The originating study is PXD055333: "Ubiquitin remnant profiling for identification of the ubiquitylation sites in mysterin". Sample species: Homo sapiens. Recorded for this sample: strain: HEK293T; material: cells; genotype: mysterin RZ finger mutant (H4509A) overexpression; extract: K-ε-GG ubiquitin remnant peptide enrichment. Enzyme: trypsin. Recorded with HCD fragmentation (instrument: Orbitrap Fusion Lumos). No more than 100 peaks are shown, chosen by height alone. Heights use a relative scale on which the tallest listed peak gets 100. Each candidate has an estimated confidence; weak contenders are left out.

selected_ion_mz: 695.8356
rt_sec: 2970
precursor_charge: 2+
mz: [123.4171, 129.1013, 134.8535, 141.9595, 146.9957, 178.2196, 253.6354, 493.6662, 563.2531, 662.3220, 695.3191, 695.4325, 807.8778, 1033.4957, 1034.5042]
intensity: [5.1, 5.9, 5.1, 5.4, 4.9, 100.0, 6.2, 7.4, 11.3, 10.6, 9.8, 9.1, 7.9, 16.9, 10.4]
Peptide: DK[GG]EEIVIC[Carbamidomethyl]DR
Assignment confidence: 0.90
Modified residues: a diglycine remnant of ubiquitin on K2 and carbamidomethylation on C8
Formula: C56H95N17O22S
Error: +0.6 ppm
Matched intensity: 23%
Bonds covered: 3 of 9
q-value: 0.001
Protein match: Ubiquilin-4 (UBQLN4, Q9NRR5)
Position in protein: 22-31
Protein's organism: Homo sapiens
Order taken from the database: D1-K2, E3-I5, I7-R10
What each peak is:
- 563.2531: y(4)+
- 662.3220: y(5)+
- 1033.4957: y(8)+
- 1034.5042: y(8)+ M+1